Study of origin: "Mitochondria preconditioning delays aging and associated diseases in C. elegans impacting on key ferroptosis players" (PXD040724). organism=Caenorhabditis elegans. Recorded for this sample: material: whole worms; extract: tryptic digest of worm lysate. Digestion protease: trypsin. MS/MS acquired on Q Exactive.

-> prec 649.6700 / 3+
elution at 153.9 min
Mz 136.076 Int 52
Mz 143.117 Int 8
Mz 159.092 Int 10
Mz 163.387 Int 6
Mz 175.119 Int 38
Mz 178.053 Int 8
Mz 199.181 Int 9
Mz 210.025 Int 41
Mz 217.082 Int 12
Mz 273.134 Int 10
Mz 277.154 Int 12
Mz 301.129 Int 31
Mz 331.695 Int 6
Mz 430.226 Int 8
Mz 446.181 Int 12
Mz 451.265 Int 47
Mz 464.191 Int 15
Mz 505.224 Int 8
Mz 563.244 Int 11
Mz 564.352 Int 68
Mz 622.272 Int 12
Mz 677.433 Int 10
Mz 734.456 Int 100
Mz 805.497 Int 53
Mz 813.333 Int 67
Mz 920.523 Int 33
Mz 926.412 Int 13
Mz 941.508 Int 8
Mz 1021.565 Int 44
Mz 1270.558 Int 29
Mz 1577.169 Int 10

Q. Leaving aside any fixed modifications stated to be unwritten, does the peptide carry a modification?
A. The answer is no.

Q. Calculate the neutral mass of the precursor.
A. 1945.988 Da, obtained as 3 × (m/z − 1.00728).

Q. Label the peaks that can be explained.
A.
- 175.119: y1 +R
- 451.265: y3 +YL
- 564.352: y4 +L
- 677.433: y5 +I
- 734.456: y6 +G
- 805.497: y7 +A
- 920.523: y8 +D
- 1021.565: y9 +T
- 301.129: b2 +HY
- 464.191: b3 +Y
- 813.333: b5 +WY
- 926.412: b6 +L
- 1270.558: b10
- 446.181: b3-18
- 505.224: b7-18(2+)
- 273.134: a2
- 217.082: int. TD
- 277.154: int. YL
- 136.076: imm Y
- 159.092: imm W

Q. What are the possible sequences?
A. HYYWYLTDAGILYLR [strong]

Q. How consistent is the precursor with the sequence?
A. Referenced to the computed m/z of 649.6648, the error is +8.0 ppm.